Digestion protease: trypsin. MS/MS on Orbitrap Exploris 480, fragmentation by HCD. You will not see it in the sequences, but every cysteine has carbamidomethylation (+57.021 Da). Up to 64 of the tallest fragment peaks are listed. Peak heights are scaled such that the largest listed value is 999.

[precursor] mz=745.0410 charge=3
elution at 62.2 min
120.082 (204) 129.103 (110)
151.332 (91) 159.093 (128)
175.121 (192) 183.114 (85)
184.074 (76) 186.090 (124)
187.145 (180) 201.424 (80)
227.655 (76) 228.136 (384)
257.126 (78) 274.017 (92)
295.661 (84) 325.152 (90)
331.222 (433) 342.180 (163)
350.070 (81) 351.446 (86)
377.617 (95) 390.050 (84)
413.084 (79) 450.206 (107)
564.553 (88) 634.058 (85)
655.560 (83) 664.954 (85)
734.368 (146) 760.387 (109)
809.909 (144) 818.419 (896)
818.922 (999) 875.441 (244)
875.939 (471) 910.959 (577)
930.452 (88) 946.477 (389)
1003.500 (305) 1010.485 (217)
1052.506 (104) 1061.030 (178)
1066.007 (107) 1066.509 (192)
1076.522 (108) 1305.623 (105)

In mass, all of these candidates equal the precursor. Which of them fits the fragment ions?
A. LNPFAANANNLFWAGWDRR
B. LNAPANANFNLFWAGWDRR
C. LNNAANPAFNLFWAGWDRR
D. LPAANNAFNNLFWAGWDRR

(C)

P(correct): 99%
Peaks accounted for: y13++ iso1 818.922, y13++ 818.419, y15++ 910.959, y14++ iso1 875.939, y2+ 331.222, y7+ 946.477, b2+ 228.136, y17++ 1003.500, y14++ 875.441, b10-NH3+ 1010.485, imm(F) 120.082, y1+ 175.121, b3+ 342.180, y11++ 734.368, y13-NH3++ 809.909, imm(W) 159.093, internal NA 186.090, y6+ 760.387, y8-NH3+ 1076.522, b3-NH3+ 325.152, internal NAA 257.126